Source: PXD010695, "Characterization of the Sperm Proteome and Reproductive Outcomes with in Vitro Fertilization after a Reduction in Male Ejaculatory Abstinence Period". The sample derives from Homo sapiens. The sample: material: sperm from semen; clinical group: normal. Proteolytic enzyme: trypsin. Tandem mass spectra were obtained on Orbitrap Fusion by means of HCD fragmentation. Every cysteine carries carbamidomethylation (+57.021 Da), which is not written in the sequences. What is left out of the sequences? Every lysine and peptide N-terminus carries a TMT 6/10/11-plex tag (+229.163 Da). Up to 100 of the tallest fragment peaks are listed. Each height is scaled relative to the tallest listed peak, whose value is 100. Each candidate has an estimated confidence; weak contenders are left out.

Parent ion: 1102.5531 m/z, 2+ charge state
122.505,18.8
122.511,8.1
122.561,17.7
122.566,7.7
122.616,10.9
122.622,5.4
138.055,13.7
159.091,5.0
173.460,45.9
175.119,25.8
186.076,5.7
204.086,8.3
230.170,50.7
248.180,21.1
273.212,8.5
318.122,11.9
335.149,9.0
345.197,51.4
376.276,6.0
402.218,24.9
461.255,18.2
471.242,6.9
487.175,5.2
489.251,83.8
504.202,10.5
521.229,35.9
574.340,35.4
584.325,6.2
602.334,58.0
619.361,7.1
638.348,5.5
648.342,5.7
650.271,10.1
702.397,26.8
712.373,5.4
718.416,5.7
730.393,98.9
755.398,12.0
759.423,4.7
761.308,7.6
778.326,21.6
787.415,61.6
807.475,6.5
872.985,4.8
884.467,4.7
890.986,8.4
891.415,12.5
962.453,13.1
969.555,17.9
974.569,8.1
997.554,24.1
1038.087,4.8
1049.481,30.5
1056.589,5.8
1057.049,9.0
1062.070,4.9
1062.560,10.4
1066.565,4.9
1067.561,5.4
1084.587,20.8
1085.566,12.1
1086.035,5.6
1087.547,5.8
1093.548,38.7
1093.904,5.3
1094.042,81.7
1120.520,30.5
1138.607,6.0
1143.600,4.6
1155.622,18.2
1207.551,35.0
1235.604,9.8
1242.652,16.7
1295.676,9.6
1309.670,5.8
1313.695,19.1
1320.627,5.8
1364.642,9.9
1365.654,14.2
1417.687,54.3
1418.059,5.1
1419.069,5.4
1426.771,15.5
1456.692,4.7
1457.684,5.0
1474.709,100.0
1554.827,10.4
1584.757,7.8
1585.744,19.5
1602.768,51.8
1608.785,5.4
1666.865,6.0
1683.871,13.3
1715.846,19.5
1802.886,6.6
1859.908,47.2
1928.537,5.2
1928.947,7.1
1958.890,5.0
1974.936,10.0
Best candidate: DGSIQGPLSASAIQEWCR, near certain
PTMs: only the fixed ones
Formula: C91[13C]4H151N26[15N]O31S
Calculated mass: 2203.0895 Da
Intensity explained: 78%
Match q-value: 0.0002
Species: Homo sapiens
Identified fragments:
159.09	Imm-W
175.12	y1
230.17	tag ion
318.12	y2-NH3
335.15	y2
345.20	b1
402.22	b2
461.26	a3
471.24	b3-H2O
489.25	b3
504.20	y3-NH3
521.23	y3
574.34	a4
584.33	b4-H2O
602.33	b4
650.27	y4
702.40	a5
730.39	b5
759.42	a6
761.31	y5-NH3
778.33	y5
787.42	b6
884.47	b7
891.42	y6
962.45	y7
969.56	a8
997.55	b8
1049.48	y8
1056.59	a9
1066.57	b9-H2O
1067.56	b9-NH3
1084.59	b9
1093.55	p-H2O 2+
1094.04	p-NH3 2+
1120.52	y9
1155.62	b10
1207.55	y10
1242.65	b11
1295.68	b12-H2O
1313.70	b12
1320.63	y11
1417.69	y12
1426.77	b13
1456.69	y13-H2O
1457.68	y13-NH3
1474.71	y13
1554.83	b14
1584.76	y14-H2O
1585.74	y14-NH3
1602.77	y14
1683.87	b15
1715.85	y15
1802.89	y16
1859.91	y17